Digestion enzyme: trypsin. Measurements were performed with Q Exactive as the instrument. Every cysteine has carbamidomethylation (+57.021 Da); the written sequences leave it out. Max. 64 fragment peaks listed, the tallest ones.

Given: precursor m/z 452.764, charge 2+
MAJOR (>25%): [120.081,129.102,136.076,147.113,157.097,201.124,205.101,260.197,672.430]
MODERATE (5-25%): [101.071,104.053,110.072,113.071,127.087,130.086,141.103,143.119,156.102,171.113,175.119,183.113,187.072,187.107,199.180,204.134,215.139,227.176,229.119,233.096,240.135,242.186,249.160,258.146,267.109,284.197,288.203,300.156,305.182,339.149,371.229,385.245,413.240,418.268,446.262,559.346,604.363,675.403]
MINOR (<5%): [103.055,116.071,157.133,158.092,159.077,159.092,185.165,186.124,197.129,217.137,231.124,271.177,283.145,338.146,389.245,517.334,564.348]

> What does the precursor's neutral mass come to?
A neutral mass of 903.513 Da follows from (m/z − 1.00728) × 2.

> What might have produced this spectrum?
TMLLGELK
Match confidence: 99%

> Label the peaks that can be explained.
[(205.101, "a2"), (129.102, "y1-H2O"), (260.197, "y2"), (147.113, "y1"), (672.430, "y6"), (300.156, "int(LGE)"), (446.262, "y4"), (233.096, "b2"), (559.346, "y5"), (130.086, "y1-NH3"), (413.240, "int(LLGE)"), (104.053, "imm M"), (371.229, "y3-H2O"), (284.197, "int(LLG)"), (242.186, "y2-H2O")]